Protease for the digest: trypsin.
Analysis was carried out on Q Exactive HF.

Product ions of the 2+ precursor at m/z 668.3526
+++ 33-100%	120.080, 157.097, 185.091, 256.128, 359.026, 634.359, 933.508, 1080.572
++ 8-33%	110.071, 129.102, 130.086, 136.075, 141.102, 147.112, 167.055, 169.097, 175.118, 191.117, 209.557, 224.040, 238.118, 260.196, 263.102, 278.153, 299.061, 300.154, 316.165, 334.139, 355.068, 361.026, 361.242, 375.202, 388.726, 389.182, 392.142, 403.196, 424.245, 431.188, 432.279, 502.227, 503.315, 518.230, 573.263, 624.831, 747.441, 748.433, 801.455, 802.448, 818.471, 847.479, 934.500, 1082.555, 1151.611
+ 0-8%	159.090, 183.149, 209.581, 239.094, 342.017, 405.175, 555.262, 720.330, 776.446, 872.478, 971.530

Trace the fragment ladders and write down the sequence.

Since the precursor at m/z 668.3526 has charge 2+, its neutral mass is 1334.691 Da.

y ions read from the C-terminal end; the starting point is water plus a proton (19.018):
y1 147.112: +128.094 = K
y2 260.196: +113.084 = L/I
y3 361.242: +101.046 = T
y4 432.279: +71.037 = A
y5 503.315: +71.036 = A
y6 634.359: +131.044 = M
y7 747.441: +113.082 = L/I
y8 818.471: +71.030 = A
y9 933.508: +115.037 = D
y10 1080.572: +147.064 = F
y11 1151.611: +71.039 = A
Gap between the last y ion and the whole peptide (MH+): 184.09 = a gap (could be P + S, in either order)

From the N-terminus, the b series, with one proton (1.007) as its origin:
b2 185.091: +184.084 = a gap (could be P + S, in either order)
b3 256.128: +71.037 = A
b4 403.196: +147.068 = F
b5 518.230: +115.034 = D

Together the steps give {184.084}AFDALMAATLK, with each open stretch written as its mass. Each L may be isoleucine.

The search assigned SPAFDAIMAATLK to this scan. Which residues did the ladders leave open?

184.084 = SP (calculated 184.085)
The whole peptide comes to 1334.690 Da, against 1334.691 measured.

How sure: confident, 99%
Fragment assignments:
* 120.08 = imm(F)
* 129.10 = y1-H2O
* 130.09 = y1-NH3
* 141.10 = internal PA-CO
* 147.11 = y1
* 157.10 = a2
* 169.10 = internal PA
* 185.09 = b2
* 238.12 = b3-H2O
* 256.13 = b3
* 260.20 = y2
* 263.10 = internal FD
* 300.15 = internal DAI
* 316.17 = internal PAF
* 334.14 = internal AFD
* 361.24 = y3
* 375.20 = a4
* 403.20 = b4
* 405.18 = internal AFDA
* 431.19 = internal PAFD
* 432.28 = y4
* 502.23 = internal PAFDA
* 503.32 = y5
* 518.23 = b5
* 624.83 = y12 2+
* 634.36 = y6
* 747.44 = y7
* 801.46 = y8-NH3
* 818.47 = y8
* 933.51 = y9
* 1080.57 = y10
* 1151.61 = y11